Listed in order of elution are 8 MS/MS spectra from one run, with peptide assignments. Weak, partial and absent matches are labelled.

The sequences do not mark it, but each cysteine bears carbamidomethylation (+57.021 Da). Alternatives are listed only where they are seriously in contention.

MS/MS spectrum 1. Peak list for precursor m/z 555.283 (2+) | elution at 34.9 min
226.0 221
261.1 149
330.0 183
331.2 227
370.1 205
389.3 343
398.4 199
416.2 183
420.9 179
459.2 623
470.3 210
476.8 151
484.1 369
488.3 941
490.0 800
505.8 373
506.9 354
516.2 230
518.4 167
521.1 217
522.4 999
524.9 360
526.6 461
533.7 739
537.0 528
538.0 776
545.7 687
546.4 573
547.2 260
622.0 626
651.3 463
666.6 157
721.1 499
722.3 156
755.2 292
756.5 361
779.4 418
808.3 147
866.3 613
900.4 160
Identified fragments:
* 226.0 = b2-H2O
* 261.1 = y2
* 331.2 = b3
* 370.1 = b4-H2O
* 389.3 = y3
* 459.2 = b5
* 470.3 = y4-H2O
* 488.3 = y4
* 546.4 = prec-H2O 2+
* 651.3 = y5
* 779.4 = y7
* 866.3 = y8
Putative peptide: [+43.0058]-SISGAYVQNK, good
Formula: C47H76N14O17
Backbone bonds with an ion: 6 of 9
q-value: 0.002
From protein: Nuclear autoantigenic sperm protein (Nasp, Q99MD9)
Residues: 242-251
Residues whose order the peaks leave open: S1-I2, G4-A5, N9-K10

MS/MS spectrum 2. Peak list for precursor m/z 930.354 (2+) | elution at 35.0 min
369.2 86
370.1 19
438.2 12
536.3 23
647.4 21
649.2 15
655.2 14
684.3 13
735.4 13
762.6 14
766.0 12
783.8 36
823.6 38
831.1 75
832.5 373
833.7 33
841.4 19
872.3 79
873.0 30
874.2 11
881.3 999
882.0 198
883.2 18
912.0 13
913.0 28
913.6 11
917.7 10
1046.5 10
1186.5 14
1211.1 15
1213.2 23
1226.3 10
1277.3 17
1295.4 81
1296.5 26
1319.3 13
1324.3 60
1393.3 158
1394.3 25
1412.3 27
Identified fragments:
* 369.2 = y3
* 370.1 = y3 isotope
* 438.2 = y4-H3PO4
* 536.3 = y4
* 647.4 = b6
* 831.1 = b8-H3PO4
* 881.3 = prec-H3PO4 2+
* 913.0 = y7-H2O
* 1213.2 = y9
* 1226.3 = b11-H3PO4
* 1324.3 = b11
* 1393.3 = b12-H3PO4
* 1412.3 = y11
Putative peptide: GVYQKAS[+79.9663]DS[+79.9663]DLS[+79.9663]PPR, firm
Formula: C69H113N20O34P3
Backbone bonds with an ion: 4 of 14
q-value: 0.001
From protein: BUD13 homolog (Bud13, Q8R149)
Residues: 365-379
Residues whose order the peaks leave open: G1-Q4, K5-A6, S7-L11, P13-R15

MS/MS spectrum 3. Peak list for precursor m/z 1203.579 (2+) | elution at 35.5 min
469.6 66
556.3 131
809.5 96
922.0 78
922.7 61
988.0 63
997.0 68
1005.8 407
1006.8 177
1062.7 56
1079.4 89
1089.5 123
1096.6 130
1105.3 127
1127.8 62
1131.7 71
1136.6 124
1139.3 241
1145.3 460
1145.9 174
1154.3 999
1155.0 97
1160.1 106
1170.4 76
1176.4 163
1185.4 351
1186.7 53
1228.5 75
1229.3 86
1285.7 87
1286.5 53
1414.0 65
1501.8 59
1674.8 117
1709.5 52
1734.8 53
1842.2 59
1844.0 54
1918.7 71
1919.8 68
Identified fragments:
* 556.3 = y6
* 809.5 = y9
* 922.0 = y20 2+
* 1005.8 = y22 2+
* 1079.4 = b12-H3PO4
* 1089.5 = y23 2+
* 1131.7 = y12
* 1145.9 = y24 2+
* 1154.3 = prec-H3PO4 2+
* 1176.4 = b13-H3PO4
* 1285.7 = y14
* 1286.5 = y14 isotope
* 1674.8 = y18
Putative peptide: NLS[+79.9663]PAPASSSQGPPPQGPVSPGPAK selected as M+1, good
Formula: C101H162N29O37P
Backbone bonds with an ion: 9 of 24
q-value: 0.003
From protein: Endoplasmic reticulum junction formation protein lunapark (Lnpk, Q7TQ95)
Residues: 175-199
Residues whose order the peaks leave open: P4-A5, P6-A7, S8-Q11, G12-P13, P14-Q16, G17-V19, S20-K25

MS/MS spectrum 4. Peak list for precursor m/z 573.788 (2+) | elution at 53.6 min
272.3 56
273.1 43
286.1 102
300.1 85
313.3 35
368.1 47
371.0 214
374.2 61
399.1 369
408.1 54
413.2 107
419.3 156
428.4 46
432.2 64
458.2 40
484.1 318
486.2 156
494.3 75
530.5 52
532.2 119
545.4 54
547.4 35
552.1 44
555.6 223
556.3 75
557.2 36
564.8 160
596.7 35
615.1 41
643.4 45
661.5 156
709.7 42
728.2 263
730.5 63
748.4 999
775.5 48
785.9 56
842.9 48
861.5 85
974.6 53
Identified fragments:
* 286.1 = b2
* 371.0 = a3
* 399.1 = b3
* 419.3 = y3
* 486.2 = b4
* 532.2 = y4
* 564.8 = prec-H2O 2+
* 615.1 = b5
* 643.4 = y5-H2O
* 661.5 = y5
* 728.2 = b6
* 730.5 = y6-H2O
* 748.4 = y6
* 861.5 = y7
* 974.6 = y8
Putative peptide: [+43.0058]-ELISELDER, good
Formula: C47H79N13O20
Backbone bonds with an ion: 6 of 8
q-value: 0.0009
From protein: Serine protease inhibitor A3K (Serpina3k, P07759)
Residues: 193-201
Residues whose order the peaks leave open: D7-R9

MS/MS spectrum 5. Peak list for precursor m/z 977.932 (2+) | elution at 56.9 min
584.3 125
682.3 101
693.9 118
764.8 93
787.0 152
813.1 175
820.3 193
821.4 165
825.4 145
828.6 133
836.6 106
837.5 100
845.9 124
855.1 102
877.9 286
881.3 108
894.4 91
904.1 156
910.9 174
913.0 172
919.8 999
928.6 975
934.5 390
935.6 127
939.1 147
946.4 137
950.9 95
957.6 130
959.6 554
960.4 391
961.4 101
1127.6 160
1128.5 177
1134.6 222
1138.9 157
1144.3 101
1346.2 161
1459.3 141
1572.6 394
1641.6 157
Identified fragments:
* 584.3 = b5
* 787.0 = b14 2+
* 820.3 = y7
* 855.1 = b16-H3PO4 2+
* 877.9 = y16-H3PO4 2+
* 904.1 = b16 2+
* 928.6 = prec-H3PO4 2+
* 957.6 = y8
* 1127.6 = y10
* 1134.6 = b10
* 1459.3 = b13
* 1572.6 = b14
* 1641.6 = b15-H2O
Putative peptide: TS[+79.9663]SLDNEGLHPDLLSFE selected as M+1, tentative; alternatively TSS[+79.9663]LDNEGLHPDLLSFE selected as M+1, tentative
The fragments leave the site open.
From protein: Predicted gene 7694 (Gm7694, J3QNH8)
Residues: 254-270

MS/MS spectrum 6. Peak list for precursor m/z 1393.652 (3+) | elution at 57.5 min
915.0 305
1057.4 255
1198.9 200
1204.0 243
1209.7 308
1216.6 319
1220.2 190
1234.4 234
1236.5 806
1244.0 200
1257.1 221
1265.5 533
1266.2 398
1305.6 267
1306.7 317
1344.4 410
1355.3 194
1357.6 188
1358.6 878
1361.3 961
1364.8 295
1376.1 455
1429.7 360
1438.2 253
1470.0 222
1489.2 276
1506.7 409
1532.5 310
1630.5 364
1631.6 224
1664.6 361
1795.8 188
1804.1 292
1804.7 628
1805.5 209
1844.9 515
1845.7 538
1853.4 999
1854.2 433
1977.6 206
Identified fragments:
* 1234.4 = y10
* 1265.5 = b24-H2O 2+
* 1305.6 = y11
* 1506.7 = y27 2+
* 1630.5 = y14
* 1631.6 = y14 isotope
* 1795.8 = y32-H2O 2+
* 1804.7 = y32 2+
* 1844.9 = y16
* 1853.4 = y33 2+
Putative peptide: GQSTVPPCTAS[+79.9663]PEPVKAAEQMSTLPIDAPS[+79.9663]PLENLEQK selected as M+1, fair; alternatively GQSTVPPCT[+79.9663]ASPEPVKAAEQMSTLPIDAPS[+79.9663]PLENLEQK selected as M+1, speculative
The fragments leave the site open.
From protein: Microtubule-associated protein 4 (Map4, P27546)
Residues: 588-625

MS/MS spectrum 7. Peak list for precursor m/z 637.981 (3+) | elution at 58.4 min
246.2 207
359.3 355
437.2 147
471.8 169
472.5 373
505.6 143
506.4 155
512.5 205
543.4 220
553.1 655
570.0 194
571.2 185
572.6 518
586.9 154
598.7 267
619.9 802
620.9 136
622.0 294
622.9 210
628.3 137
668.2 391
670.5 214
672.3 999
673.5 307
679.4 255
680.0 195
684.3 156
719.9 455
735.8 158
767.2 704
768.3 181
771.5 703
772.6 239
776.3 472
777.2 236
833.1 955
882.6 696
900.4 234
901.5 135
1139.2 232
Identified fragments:
* 246.2 = y2
* 359.3 = y3
* 472.5 = y4
* 505.6 = b9 2+
* 543.4 = y5
* 553.1 = b5
* 570.0 = b10 2+ or b6-H3PO4
* 572.6 = y10 2+
* 619.9 = b11 2+
* 622.0 = y11 2+
* 668.2 = b6
* 670.5 = y12-H2O 2+ or b13-H3PO4 2+
* 672.3 = y6
* 679.4 = y12 2+
* 684.3 = b12 2+
* 719.9 = b13 2+
* 735.8 = y13 2+
* 767.2 = b7
* 768.3 = b7 isotope
* 771.5 = y7
* 772.6 = y7 isotope
* 776.3 = b14 2+
* 833.1 = b15 2+
* 882.6 = b16 2+
* 900.4 = y8
* 901.5 = y8 isotope
* 1139.2 = b10
Putative peptide: GS[+79.9663]SQLDVNEEVEALIVK selected as M+2, tentative; alternatively GSS[+79.9663]QLDVNEEVEALIVK selected as M+2, tentative
The fragments leave the site open.
From protein: Multidrug resistance-associated protein 1 (Abcc1, O35379)
Residues: 288-304

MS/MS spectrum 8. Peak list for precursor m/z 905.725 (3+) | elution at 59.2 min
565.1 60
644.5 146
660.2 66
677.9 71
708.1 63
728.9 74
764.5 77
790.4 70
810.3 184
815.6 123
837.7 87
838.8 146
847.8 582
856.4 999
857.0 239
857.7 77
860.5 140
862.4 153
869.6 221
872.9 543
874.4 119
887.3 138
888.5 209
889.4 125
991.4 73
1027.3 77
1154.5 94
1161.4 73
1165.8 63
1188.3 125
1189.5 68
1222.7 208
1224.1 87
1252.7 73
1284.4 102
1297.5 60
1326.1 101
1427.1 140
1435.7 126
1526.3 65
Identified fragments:
* 644.5 = y10 2+
* 815.6 = y14 2+
* 847.8 = b16 2+
* 856.4 = b17-H3PO4 2+
* 869.6 = b8
* 874.4 = y16-H3PO4 2+
* 888.5 = y7-H2O
* 889.4 = y7-H2O isotope
* 1154.5 = b21 2+
* 1188.3 = y9
* 1222.7 = y21 2+
* 1284.4 = b23 2+
Putative peptide: NGVLPDCLTDGADVVS[+79.9663]DLEQEEMK selected as M+1, fair; alternatively N[+0.9840]GVLPDCLTDGADVVS[+79.9663]DLEQEEMK, speculative
The extra dalton could be deamidation or an isotope peak.
From protein: Cilia- and flagella-associated protein 36 (Cfap36, Q8C6E0)
Residues: 132-155

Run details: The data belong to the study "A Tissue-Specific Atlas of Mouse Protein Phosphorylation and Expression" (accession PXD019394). Species of origin: Mus musculus. Conditions of this sample: run type: fraction series; material: testis; extract: phosphopeptides, SCX-IMAC enrichment; fraction: 3. Proteolysis: trypsin. Measured on LTQ Orbitrap (CID). Fragment tolerance: 0.5 m/z.